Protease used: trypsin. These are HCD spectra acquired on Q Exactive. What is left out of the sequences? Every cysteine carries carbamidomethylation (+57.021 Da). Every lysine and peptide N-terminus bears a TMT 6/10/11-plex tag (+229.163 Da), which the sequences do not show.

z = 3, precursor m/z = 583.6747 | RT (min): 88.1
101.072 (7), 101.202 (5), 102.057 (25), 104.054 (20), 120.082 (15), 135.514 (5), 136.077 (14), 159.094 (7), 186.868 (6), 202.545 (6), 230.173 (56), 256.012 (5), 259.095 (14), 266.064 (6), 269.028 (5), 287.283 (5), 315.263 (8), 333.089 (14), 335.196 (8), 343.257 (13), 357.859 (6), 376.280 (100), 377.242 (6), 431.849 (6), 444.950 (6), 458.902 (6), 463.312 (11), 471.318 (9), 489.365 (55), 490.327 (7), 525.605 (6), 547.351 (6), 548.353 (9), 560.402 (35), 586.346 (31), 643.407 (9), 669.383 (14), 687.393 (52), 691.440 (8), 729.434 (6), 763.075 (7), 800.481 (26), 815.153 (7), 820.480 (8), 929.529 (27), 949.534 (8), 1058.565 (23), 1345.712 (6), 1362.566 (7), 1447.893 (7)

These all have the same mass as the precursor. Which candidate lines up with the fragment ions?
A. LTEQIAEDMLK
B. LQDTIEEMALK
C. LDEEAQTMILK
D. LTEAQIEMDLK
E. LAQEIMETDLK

The answer is LQDTIEEMALK, option B.

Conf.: secure
Matched peaks:
101.072: imm Q
102.057: imm E
104.054: imm M
230.173: tag ion
259.095: int. EE
315.263: a1+
343.257: b1+
376.280: y1+
471.318: b2+
489.365: y2+
560.402: y3+
586.346: b3+
669.383: b4-H2O+
687.393: b4+
691.440: y4+
800.481: b5+
820.480: y5+
929.529: b6+
949.534: y6+
1058.565: b7+